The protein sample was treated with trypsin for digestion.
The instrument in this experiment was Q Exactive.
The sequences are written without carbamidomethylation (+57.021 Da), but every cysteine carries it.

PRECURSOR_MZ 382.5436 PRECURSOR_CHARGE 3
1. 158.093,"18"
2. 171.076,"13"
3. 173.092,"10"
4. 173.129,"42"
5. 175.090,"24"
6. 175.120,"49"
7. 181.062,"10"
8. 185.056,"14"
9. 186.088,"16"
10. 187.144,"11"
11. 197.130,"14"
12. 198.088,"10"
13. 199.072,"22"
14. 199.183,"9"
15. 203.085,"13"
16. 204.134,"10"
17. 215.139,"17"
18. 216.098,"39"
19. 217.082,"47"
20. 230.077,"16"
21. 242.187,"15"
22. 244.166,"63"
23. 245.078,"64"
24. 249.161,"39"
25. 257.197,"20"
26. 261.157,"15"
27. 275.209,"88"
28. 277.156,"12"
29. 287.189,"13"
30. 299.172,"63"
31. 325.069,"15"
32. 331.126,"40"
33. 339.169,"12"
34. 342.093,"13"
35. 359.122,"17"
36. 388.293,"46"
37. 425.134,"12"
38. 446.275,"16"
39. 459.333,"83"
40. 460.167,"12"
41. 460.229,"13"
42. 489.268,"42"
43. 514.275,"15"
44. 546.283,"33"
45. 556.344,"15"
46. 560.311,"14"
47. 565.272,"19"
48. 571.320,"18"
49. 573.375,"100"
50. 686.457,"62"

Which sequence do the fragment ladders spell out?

The uncharged mass of the precursor at m/z 382.5436 (3+) is 1144.609 Da.

y ladder, read from the C-terminal end, beginning with water plus a proton (19.018):
y2 275.209: +256.191 = possibly K + K
y3 388.293: +113.084 = L/I
y4 459.333: +71.040 = A
y5 573.375: +114.042 = N
y6 686.457: +113.082 = L/I
Last y ion to MH+: 459.16 = an unresolved gap

Beginning at a proton (1.007), read the b ions from the N-terminus:
b2 216.098: +215.091 = a mass that would fit N + T, or Q + S
b3 331.126: +115.028 = D
b4 460.167: +129.041 = E

What the steps support is {215.091}DELNAL{256.191}; they leave the rest open. I and L are not distinguished.

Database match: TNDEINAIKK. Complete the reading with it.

- TN: calculated 215.091, observed 215.091
- KK: calculated 256.190, observed 256.191
The peptide's calculated mass is 1144.609 Da.

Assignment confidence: confident
Peak labels:
573.38 → y5
275.21 → y2
459.33 → y4
299.17 → int INA
686.46 → y6
388.29 → y3
331.13 → b3
216.10 → b2
199.07 → b2-NH3
257.20 → y2-H2O
359.12 → int NDE
514.28 → y9-NH3^2
556.34 → y5-NH3
287.19 → y5^2
460.17 → b4
198.09 → b2-H2O